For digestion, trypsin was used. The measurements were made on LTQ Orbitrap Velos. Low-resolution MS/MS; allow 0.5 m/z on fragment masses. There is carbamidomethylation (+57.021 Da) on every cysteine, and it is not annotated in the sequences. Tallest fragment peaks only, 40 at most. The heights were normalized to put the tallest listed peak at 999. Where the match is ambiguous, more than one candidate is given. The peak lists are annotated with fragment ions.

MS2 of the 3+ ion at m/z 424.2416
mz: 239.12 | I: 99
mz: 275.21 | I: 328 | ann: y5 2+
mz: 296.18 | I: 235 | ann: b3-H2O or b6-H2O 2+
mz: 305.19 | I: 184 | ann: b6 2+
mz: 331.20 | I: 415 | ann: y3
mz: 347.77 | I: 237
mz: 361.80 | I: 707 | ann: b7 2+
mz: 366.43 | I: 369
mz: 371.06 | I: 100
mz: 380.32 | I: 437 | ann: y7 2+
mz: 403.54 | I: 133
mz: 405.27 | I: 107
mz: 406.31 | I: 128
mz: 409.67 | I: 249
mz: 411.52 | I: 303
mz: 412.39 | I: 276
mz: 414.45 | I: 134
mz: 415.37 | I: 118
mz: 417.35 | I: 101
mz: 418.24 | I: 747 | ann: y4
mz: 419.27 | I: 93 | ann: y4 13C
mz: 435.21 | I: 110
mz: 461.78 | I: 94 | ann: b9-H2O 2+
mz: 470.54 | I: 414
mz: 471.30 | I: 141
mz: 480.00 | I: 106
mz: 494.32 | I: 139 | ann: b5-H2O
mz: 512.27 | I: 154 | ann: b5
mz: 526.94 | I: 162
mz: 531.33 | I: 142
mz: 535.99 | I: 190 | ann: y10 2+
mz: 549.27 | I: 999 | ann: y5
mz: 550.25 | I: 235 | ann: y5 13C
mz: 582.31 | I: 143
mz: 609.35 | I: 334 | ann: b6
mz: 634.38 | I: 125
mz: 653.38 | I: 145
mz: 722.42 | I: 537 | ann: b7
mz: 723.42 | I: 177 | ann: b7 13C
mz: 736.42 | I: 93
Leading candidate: ISLPTPIMSGVR, secure, 99%
Formula: C56H99N15O16S
Calculated monoisotopic mass: 1269.7115 Da
Error: -6.7 ppm
Bonds covered: 6 of 11
Order not shown by the fragments: I1-S2, L3-T5, G10-R12